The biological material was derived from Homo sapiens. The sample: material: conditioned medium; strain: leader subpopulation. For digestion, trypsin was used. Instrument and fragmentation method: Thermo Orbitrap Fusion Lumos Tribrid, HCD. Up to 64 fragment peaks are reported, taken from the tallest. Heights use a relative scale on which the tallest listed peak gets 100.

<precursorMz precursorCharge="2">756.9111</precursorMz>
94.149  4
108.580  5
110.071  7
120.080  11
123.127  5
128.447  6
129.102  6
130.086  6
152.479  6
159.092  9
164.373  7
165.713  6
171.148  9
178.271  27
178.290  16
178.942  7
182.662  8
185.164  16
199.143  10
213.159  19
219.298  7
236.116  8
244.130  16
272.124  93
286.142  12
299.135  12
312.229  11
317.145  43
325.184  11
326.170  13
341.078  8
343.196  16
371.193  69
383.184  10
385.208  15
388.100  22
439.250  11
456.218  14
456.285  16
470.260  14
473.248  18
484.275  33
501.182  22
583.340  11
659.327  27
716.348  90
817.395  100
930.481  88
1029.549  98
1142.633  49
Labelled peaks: 317.15 -> y4, 473.25 -> y5 +R, 659.33 -> y6 +W, 716.35 -> y7 +G, 817.40 -> y8 +T, 930.48 -> y9 +L, 1029.55 -> y10 +V, 1142.63 -> y11 +I, 272.12 -> b3 +GDV, 371.19 -> b4 +V, 484.28 -> b5 +I, 583.34 -> b6 +V, 299.14 -> y4-H2O, 456.22 -> y5-NH3, 244.13 -> a3, 343.20 -> a4, 456.29 -> a5, 171.15 -> int VV-CO, 185.16 -> int VI-CO, 199.14 -> int VV, 213.16 -> int VI, 312.23 -> int VVI, 159.09 -> W immonium
Peptide call: GDVVIVLTGWRPGSG
Confidence: very strong, 99%
Could also be: none in contention
Elemental formula: C68H109N19O20; Error: -1.3 ppm; Matched intensity: 76%; Organism: Homo sapiens; Measured neutral mass: 1511.808 Da; Cleavage: one end was not made by the enzyme; Order not shown by the fragments: G1-V3, P12-G15